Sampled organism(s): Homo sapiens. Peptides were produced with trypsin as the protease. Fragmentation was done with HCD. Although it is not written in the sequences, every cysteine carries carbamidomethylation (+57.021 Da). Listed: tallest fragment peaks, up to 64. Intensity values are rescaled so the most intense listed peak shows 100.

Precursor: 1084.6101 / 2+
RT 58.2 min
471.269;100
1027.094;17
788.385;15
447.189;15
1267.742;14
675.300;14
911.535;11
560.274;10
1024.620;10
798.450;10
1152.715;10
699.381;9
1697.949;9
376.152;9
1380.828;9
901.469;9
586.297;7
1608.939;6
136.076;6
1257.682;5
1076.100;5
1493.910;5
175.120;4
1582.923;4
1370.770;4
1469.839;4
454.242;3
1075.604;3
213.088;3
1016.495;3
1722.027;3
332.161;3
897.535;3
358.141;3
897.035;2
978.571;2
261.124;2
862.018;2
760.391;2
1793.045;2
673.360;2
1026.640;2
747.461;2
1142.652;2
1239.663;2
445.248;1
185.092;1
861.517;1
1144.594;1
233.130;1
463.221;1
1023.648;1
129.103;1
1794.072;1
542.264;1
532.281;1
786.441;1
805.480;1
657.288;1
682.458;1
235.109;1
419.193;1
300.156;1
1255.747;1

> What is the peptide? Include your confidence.
- DPYALDLIDKLLVLDPAQR: very strong

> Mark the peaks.
136.08 → immonium Y
175.12 → y1
185.09 → a2
213.09 → b2
233.13 → internal PY-CO
235.11 → internal YA
261.12 → internal PY
300.16 → internal ALD
332.16 → internal PYA
358.14 → b3-H2O
376.15 → b3
419.19 → a4
445.25 → internal PYAL
447.19 → b4
454.24 → y4-NH3
463.22 → internal YALD
471.27 → y4
532.28 → a5
542.26 → b5-H2O
560.27 → b5
586.30 → y5
657.29 → b6-H2O
673.36 → internal PYALDL
675.30 → b6
699.38 → y6
747.46 → y13++
760.39 → a7
788.39 → b7
798.45 → y7
861.52 → y15++
862.02 → y15++ iso1
897.04 → y16++
897.54 → y16++ iso1
901.47 → b8
911.54 → y8
978.57 → y17++
1016.50 → b9
1024.62 → y9
1027.09 → y18++
1075.60 → precursor-H2O++
1076.10 → precursor-NH3++
1144.59 → b10
1152.72 → y10
1239.66 → b11-H2O
1257.68 → b11
1267.74 → y11
1370.77 → b12
1380.83 → y12
1469.84 → b13
1493.91 → y13
1582.92 → b14
1608.94 → y14
1697.95 → b15
1722.03 → y15